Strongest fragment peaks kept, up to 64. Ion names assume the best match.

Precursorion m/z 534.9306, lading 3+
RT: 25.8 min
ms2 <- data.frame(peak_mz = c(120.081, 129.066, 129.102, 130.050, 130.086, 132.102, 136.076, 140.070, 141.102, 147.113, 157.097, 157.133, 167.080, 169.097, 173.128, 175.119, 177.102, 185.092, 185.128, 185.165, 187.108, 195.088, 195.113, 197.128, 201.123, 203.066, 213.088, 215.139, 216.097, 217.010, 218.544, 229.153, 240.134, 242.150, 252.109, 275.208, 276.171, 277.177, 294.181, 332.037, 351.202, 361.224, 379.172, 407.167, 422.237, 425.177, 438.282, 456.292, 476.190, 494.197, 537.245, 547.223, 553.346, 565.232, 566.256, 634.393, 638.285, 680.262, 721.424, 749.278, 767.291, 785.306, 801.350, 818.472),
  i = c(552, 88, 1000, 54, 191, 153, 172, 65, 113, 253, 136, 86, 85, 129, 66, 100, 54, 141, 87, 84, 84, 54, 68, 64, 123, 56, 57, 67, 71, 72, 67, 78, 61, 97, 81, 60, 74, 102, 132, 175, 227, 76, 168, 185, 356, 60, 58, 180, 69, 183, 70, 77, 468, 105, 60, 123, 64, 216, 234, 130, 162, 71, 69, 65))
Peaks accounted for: 147.113 [y1], 294.181 [y2], 351.202 [y3], 422.237 [y4], 634.393 [y6], 721.424 [y7], 818.472 [y8], 425.177 [b4], 785.306 [b8], 129.102 [y1-H2O], 130.086 [y1-NH3], 276.171 [y2-H2O], 213.088 [b2-H2O], 407.167 [b4-H2O], 494.197 [b5-H2O], 565.232 [b6-H2O], 680.262 [b7-H2O], 767.291 [b8-H2O], 476.190 [b10-H2O²⁺], 242.150 [internal LAG], 120.081 [F immonium]
Leading candidate: ETGHSADSPSVLAGFK
Assignment confidence: high
Chemical formula: C69H107N19O25 | Monoisotopic mass: 1601.7686 Da | Matched intensity: 51% | Cleavages seen: 8 of 15 | Residues the ladder does not order: E1-H4, S5-S8, V11-L12

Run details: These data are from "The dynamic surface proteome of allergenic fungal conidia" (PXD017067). Experimental condition: organism: Alternaria alternata; material: resting conidia. Cleavage enzyme: trypsin. The measurements were made on Q Exactive.